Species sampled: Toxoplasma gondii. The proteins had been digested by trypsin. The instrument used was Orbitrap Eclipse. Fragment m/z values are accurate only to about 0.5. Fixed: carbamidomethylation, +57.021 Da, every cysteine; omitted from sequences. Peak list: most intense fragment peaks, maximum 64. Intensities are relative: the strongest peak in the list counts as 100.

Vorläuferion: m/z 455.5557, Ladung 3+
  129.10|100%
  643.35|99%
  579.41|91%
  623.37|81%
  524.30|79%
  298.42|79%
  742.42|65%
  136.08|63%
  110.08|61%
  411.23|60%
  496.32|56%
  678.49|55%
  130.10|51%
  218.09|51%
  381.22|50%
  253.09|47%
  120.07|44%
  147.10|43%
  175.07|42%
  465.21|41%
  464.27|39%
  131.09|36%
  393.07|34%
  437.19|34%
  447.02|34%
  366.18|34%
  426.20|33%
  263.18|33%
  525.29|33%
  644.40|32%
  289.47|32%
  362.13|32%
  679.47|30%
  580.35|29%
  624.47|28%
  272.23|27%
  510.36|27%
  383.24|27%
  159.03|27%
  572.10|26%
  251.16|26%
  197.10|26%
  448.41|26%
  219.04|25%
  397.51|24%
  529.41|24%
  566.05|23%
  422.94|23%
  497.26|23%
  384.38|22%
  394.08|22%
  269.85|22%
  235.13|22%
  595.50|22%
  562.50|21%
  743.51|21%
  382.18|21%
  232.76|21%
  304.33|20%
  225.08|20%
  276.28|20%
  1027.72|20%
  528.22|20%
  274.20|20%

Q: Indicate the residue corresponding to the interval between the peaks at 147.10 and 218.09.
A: Between the peaks lies a gap of 70.99, matching alanine (A), for which the residue mass is 71.04.

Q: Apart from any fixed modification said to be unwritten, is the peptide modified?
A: Yes, this peptide carries oxidation on M9.

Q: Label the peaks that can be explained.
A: 147.10 y1+, 218.09 y2+, 381.22 y3+, 528.22 y4+, 643.35 y5+, 742.42 y6+, 159.03 b2+, 274.20 b3+, 411.23 b4+, 524.30 b5+, 623.37 b6+, 362.13 b7++, 510.36 y4-H2O+, 383.24 a4+, 110.08 imm(H), 136.08 imm(Y), 525.29 b5+ isotope, 624.47 b6+ isotope, 644.40 y5+ isotope, 743.51 y6+ isotope

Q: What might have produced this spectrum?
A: GTDHIVVDM[Oxidation]YAK
Posterior probability: 99%

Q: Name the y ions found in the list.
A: y1, y2, y3, y4, y5 and y6.